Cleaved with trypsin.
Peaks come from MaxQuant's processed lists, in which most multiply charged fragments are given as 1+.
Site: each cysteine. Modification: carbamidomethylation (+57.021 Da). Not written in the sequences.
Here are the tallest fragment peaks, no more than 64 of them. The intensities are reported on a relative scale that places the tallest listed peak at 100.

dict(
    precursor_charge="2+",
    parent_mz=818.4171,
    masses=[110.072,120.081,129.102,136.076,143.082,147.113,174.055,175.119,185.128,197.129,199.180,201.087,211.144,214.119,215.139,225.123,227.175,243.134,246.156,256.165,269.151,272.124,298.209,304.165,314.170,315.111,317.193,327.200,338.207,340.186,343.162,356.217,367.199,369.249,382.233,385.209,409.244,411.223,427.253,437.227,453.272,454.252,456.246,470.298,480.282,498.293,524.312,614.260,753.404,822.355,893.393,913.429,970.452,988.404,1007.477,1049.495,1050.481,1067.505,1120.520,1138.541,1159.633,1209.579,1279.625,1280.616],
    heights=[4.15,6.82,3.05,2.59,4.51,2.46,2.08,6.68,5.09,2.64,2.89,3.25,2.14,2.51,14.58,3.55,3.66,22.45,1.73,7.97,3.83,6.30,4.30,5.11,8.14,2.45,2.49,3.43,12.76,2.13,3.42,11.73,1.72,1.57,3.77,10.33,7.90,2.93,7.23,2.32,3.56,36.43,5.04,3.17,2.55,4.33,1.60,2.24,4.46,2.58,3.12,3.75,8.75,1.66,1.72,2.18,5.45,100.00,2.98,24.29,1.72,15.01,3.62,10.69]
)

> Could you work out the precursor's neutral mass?
The m/z less the proton mass (1.00728), all multiplied by 2, is 1634.820 Da.

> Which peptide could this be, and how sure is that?
ELLAAAPGCLADHAAR
Reliability: near certain

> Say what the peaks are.
y10+: 1067.505
y4+: 454.252
y11+: 1138.541
b2+: 243.134
y12+: 1209.579
a2+: 215.139
b3-H2O+: 338.207
b3+: 356.217
y13+: 1280.616
y9+: 970.452
int. LAA: 256.165
b4-H2O+: 409.244
b4+: 427.253
y1+: 175.119
y10-NH3+: 1050.481
int. LA: 185.128
int. AA: 143.082
y7+: 753.404
b5+: 498.293
imm. H: 110.072
y8+: 913.429
int. LL: 227.175
b2-H2O+: 225.123
int. LAAA: 327.200
a5+: 470.298
int. LL-CO: 199.180
b5-H2O+: 480.282
int. AAA: 214.119
y3+: 317.193
int. PGC: 315.111
y4-NH3+: 437.227
int. PGCLAD: 614.260
y10-H2O+: 1049.495
y2+: 246.156
int. LLAA: 369.249

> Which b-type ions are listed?
b2, b3, b4 and b5.